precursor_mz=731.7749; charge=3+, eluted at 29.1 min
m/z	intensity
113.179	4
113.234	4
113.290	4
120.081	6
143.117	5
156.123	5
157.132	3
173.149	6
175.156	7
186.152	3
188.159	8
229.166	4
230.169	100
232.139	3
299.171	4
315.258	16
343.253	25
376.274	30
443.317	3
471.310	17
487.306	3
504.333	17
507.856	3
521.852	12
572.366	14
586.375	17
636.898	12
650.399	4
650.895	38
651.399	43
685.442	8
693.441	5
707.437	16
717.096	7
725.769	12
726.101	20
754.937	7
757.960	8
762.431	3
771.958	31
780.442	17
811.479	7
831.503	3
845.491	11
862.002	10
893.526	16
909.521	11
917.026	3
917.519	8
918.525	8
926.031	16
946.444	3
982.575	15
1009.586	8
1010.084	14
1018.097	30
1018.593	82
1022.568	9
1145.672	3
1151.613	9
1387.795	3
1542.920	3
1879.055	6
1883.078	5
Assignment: [TMT6plex]-LQTLK[TMT6plex]EELEFQK[TMT6plex] 0.99
Modified residues: a TMT 6/10/11-plex tag on the N-terminus, a TMT 6/10/11-plex tag on K5 and a TMT 6/10/11-plex tag on K12
Chemical formula: C92[13C]12H172N19[15N]3O28
Calculated monoisotopic mass: 2192.3025 Da
From protein: Lamin-A (LMNA, P13648)
Location: 196-207
Observed mass: 2192.303 Da
Assignments: 230.169: cleaved tag; 651.399: y3; 650.895: b7++; 771.958: b9++; 376.274: y1; 343.253: b1; 726.101: prec-NH3+++; 504.333: y2; 780.442: y4; 471.310: b2; 586.375: b6++; 926.031: y11++; 707.437: b8++; 315.258: a1; 893.526: y5; 725.769: prec-H2O+++; 521.852: b5++; 909.521: b11++; 845.491: b10++; 862.002: y10++; 1022.568: y6; 1151.613: y7; 685.442: b4; 917.519: y11-NH3++; 811.479: y9++; 754.937: y8++; 120.081: immonium F; 1542.920: b9; 487.306: y2-NH3; 443.317: a2; 917.026: y11-H2O++; 762.431: y4-H2O

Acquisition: This one is from Gallus gallus. Experimental condition: strain: specific-pathogen-free chicken; material: bursa of Fabricius; fraction: 5. Peptides were generated by digestion with trypsin. Precursors were fragmented using HCD; instrument: Q Exactive Plus.